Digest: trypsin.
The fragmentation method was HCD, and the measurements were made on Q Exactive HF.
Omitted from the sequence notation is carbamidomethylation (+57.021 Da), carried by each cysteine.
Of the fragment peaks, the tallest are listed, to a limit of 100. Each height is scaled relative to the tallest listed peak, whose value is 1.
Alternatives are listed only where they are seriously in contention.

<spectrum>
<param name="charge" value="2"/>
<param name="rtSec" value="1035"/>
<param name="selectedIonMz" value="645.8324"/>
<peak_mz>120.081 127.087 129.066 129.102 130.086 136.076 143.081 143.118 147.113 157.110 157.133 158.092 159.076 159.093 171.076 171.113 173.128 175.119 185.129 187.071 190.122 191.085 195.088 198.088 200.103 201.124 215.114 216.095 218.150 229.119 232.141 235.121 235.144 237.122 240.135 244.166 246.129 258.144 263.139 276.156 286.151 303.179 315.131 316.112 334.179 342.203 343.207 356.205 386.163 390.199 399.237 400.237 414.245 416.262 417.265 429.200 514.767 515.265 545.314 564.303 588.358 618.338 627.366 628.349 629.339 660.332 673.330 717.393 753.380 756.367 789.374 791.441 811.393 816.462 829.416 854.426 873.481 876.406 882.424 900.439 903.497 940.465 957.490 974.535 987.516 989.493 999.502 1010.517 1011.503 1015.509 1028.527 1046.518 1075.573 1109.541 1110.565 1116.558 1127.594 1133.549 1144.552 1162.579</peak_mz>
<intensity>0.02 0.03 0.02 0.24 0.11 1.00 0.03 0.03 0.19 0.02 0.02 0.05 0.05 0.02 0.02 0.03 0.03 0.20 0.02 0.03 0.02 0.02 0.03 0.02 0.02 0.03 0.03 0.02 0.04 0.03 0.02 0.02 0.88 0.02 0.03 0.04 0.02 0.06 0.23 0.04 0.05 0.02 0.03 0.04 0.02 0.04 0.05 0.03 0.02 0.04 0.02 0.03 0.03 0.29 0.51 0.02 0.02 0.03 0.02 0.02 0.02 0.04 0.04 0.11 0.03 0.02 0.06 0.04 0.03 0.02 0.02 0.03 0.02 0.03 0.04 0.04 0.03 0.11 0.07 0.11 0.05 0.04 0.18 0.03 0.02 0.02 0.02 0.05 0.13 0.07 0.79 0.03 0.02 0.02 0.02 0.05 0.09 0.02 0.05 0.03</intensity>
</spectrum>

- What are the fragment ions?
  147.113 [y(1)] | 276.156 [y(2)] | 390.199 [y(3)] | 673.330 [y(5)] | 957.490 [y(8)] | 1028.527 [y(9)] | 514.767 [y(9)^2] | 1127.594 [y(10)] | 564.303 [y(10)^2] | 263.139 [b(2)] | 334.179 [b(3)] | 618.338 [b(6)] | 1015.509 [b(9)] | 1144.552 [b(10)] | 129.102 [y(1)-18] | 130.086 [y(1)-17] | 258.144 [y(2)-18] | 940.465 [y(8)-17] | 1010.517 [y(9)-18] | 1011.503 [y(9)-17] | 1110.565 [y(10)-17] | 235.144 [a(2)] | 987.516 [a(9)] | 1116.558 [a(10)] | 129.066 [int(AG)] | 143.118 [int(VA-28)] | 171.113 [int(VA)] | 200.103 [int(AGA)] | 356.205 [int(AGAR)] | 136.076 [imm(Y)] | 159.093 [imm(W)] | 515.265 [y(9)^2 iso1]

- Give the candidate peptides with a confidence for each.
  YVAGARPWNEK (very high)

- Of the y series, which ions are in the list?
  y1, y2, y3, y5, y8, y9 and y10.

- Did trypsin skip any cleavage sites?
  None.

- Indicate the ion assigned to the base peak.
  The m/z 136.076 peak is imm(Y), meaning the immonium ion of tyrosine.

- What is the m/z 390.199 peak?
  It is y(3) at m/z 390.199: the last 3 residues (NEK), charge 1+.